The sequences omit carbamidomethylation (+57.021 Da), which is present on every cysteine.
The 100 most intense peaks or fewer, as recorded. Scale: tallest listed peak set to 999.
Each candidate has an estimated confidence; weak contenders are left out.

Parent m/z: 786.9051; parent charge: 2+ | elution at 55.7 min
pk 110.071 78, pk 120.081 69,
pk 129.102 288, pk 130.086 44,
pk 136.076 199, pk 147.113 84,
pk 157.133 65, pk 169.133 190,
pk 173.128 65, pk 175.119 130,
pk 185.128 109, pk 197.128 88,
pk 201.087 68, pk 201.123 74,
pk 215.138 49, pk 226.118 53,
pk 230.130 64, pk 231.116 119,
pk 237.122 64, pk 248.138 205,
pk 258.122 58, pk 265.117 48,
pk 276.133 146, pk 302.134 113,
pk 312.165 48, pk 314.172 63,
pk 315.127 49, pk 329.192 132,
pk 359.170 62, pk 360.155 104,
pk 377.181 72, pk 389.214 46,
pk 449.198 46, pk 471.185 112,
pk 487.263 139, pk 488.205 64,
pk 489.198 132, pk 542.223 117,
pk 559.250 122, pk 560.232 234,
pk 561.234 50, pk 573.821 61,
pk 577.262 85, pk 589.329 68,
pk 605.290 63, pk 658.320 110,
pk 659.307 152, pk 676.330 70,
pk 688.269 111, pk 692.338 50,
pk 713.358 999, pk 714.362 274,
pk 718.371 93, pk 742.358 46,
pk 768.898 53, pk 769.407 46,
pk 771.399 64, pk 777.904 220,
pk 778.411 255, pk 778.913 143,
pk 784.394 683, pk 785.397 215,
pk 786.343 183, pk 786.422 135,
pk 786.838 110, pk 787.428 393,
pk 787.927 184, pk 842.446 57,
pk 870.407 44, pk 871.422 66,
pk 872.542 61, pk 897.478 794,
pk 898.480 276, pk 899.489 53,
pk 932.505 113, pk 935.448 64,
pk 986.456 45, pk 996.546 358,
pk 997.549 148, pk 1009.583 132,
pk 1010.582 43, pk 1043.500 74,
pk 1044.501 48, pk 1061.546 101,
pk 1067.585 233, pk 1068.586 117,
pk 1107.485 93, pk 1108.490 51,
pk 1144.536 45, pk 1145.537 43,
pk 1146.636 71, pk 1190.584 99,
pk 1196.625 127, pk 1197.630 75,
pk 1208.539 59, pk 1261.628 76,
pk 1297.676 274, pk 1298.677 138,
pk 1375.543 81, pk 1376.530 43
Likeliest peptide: QFTEAVLAPEGTPGR, probability 99%
PTMs: none
Formula: C69H109N19O23
Calculated mass: 1571.7944 Da
Matched intensity: 60%
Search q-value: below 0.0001
Precursor neutral mass: 1571.796 Da
Fragment matches: 120.08 imm(F), 175.12 y_1, 201.09 int(EA), 248.14 a_2, 258.12 b_2-H2O, 276.13 b_2, 302.13 int(TEA), 312.17 y_3-NH3, 329.19 y_3, 359.17 b_3-H2O, 360.16 b_3-NH3, 377.18 b_3, 487.26 y_5, 489.20 b_4-NH3, 559.25 b_5-H2O, 560.23 b_5-NH3, 561.23 b_5-NH3 M+1, 577.26 b_5, 658.32 b_6-H2O, 659.31 b_6-NH3, 676.33 b_6, 713.36 y_7, 714.36 y_7 M+1, 771.40 b_7-H2O, 777.90 precursor-H2O++, 778.41 precursor-H2O++ M+1, 778.91 precursor-H2O++ M+2, 784.39 y_8, 785.40 y_8 M+1, 842.45 b_8-H2O, 897.48 y_9, 898.48 y_9 M+1, 899.49 y_9 M+2, 996.55 y_10, 997.55 y_10 M+1, 1067.59 y_11, 1068.59 y_11 M+1, 1196.63 y_12, 1197.63 y_12 M+1, 1297.68 y_13, 1298.68 y_13 M+1
Probable co-eluting peptide: LAEAEETIESLNQK, 2+, precursor 787.90. Ions: 147.11 y_1, 185.13 b_2, 314.17 b_3, 389.21 y_3, 589.33 y_5, 718.37 y_6, 932.51 y_8, 1061.55 y_9, 1190.58 y_10, 1261.63 y_11

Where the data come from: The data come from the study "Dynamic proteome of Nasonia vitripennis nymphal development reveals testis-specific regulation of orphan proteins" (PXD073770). Organism(s): Nasonia vitripennis. The peptides come from proteins digested with trypsin. Spectra from Q Exactive HF.